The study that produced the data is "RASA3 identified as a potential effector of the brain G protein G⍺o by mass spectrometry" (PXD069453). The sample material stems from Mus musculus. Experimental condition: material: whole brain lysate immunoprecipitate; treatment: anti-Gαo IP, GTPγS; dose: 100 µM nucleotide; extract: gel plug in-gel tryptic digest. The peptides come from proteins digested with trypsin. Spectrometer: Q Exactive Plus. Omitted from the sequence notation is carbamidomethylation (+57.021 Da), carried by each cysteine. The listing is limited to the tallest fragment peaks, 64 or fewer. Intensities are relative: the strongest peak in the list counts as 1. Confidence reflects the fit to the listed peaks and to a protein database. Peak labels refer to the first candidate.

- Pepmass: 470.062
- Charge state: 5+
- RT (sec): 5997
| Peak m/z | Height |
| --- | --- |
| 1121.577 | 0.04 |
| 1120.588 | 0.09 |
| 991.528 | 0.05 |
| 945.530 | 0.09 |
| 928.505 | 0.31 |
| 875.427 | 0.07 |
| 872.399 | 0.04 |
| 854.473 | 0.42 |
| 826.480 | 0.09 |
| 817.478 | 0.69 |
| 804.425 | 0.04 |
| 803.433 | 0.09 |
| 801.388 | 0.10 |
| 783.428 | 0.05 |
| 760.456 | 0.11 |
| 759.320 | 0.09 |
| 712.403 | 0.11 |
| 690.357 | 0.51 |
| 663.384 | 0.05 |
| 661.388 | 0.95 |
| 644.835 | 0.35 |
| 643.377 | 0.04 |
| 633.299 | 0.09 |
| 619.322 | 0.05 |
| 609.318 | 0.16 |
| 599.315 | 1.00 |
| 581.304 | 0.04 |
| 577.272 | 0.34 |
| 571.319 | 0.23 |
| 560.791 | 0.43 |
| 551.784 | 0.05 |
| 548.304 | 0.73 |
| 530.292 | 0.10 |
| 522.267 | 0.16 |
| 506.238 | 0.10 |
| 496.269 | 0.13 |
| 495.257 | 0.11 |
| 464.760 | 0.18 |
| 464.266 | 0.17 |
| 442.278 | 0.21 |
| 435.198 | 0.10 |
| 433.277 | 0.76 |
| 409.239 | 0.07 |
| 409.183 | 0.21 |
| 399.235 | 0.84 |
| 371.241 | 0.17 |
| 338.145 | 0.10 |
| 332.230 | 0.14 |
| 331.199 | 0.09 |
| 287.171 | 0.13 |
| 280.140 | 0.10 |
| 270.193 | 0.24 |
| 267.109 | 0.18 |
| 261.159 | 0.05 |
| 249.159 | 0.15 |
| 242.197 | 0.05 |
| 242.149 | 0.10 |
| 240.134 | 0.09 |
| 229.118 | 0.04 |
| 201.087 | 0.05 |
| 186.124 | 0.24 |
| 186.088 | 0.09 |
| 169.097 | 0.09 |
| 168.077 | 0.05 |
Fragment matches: {"y3": 332.23, "y4": 433.28, "y5": 548.30, "y6": 661.39, "y6 2+": 331.20, "y7": 760.46, "y8": 817.48, "y8 2+": 409.24, "y9": 945.53, "b2": 270.19, "b3": 399.24, "b5": 599.32, "b6": 712.40, "b7": 783.43, "b8": 854.47, "b9": 991.53, "b9 2+": 496.27, "b10 2+": 560.79, "b11 2+": 609.32, "b12 2+": 644.84, "y5-H2O": 530.29, "y6-H2O": 643.38, "y9-NH3": 928.51, "y9-H2O 2+": 464.27, "y9-NH3 2+": 464.76, "b5-H2O": 581.30, "b10-H2O 2+": 551.78, "a2": 242.20, "a3": 371.24, "a5": 571.32, "a8": 826.48, "PA internal": 169.10, "QG internal": 186.09, "GK internal": 186.12, "EA internal": 201.09, "LD internal": 229.12, "IQ internal": 242.15, "HE internal": 267.11, "AAH internal": 280.14, "TGK internal": 287.17, "AHE internal": 338.15, "AAHE internal": 409.18, "AHEP internal": 435.20}
Shortlist:
* RLEAELAAHEPAIQGVLDTGKK (prob. 99%)
Chemical formula: C102H172N30O33
Matched intensity: 80%
Cleavages seen: 17 of 21
Source protein: Spectrin alpha chain, non-erythrocytic 1 (Sptan1, P16546)
Position in protein: 1808-1829
Observed mass: 2345.274 Da